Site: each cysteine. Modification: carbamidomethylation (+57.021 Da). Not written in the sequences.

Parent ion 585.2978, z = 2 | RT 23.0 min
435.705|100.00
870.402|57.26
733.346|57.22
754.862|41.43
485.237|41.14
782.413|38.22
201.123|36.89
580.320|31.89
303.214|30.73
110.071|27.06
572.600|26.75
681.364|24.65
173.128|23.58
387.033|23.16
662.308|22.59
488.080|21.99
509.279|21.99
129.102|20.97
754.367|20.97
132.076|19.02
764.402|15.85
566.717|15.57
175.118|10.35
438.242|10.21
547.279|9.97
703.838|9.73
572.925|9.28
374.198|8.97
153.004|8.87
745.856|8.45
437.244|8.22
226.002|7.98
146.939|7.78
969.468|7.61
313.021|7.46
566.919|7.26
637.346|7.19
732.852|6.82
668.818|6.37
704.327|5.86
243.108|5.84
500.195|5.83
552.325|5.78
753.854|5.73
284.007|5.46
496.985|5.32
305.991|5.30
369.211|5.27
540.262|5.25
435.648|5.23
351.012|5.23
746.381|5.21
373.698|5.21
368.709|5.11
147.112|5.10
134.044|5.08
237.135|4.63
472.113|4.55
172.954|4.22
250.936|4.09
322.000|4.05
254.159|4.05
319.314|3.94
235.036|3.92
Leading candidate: SLVHADDEKR, very high, 99%
Modifications: none | Intensity explained: 43% | Cleavages seen: 7 of 9 | Protein: Transcription cofactor vestigial-like protein 4 (VGLL4, Q14135) | Residues: 13-22 | Species: Homo sapiens
Peak assignments:
110.071,H immonium
173.128,a2
175.118,y1
201.123,b2
237.135,internal VH
303.214,y2
435.705,y7 2+
485.237,y8 2+
547.279,y4
662.308,y5
733.346,y6
870.402,y7
969.468,y8

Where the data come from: The specimen is from Homo sapiens. Frag. method: HCD.